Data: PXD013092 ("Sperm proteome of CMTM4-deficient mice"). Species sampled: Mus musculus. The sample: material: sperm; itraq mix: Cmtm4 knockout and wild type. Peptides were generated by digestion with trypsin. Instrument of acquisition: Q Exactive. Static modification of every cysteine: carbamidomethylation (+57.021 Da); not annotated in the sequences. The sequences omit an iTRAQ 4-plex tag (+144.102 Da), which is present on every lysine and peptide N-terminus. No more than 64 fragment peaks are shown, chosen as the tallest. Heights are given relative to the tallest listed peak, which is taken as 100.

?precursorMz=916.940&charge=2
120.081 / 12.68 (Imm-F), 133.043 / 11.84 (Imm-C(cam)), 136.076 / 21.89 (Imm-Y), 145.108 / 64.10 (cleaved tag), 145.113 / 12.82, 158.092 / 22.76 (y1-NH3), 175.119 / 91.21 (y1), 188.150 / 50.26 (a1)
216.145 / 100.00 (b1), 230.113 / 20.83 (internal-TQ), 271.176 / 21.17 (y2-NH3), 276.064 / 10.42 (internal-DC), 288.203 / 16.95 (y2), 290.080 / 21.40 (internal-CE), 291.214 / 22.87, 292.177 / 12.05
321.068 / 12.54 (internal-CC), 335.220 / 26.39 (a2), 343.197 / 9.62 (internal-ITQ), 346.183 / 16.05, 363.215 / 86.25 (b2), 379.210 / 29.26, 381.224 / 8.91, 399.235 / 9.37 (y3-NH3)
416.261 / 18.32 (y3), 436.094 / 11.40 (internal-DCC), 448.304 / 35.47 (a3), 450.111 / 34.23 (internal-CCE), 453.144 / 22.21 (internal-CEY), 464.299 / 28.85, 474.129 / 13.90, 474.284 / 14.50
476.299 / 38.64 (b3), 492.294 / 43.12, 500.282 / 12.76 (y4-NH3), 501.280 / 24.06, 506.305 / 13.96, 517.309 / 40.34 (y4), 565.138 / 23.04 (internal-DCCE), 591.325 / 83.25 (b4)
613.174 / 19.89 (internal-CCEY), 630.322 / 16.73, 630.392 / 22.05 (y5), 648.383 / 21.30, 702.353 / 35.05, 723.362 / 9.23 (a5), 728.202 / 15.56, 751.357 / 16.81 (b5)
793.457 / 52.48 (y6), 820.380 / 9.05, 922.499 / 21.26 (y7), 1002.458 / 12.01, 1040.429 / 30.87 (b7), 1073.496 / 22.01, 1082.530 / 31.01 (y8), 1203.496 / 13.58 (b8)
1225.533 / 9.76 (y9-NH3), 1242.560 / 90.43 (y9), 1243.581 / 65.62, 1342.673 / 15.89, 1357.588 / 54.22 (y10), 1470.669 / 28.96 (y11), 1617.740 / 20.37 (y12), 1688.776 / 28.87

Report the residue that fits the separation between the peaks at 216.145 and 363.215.
A residue mass of 147.068, that of phenylalanine (F), matches the observed gap of 147.070.

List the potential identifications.
AFLDCCEYITQLR (99%)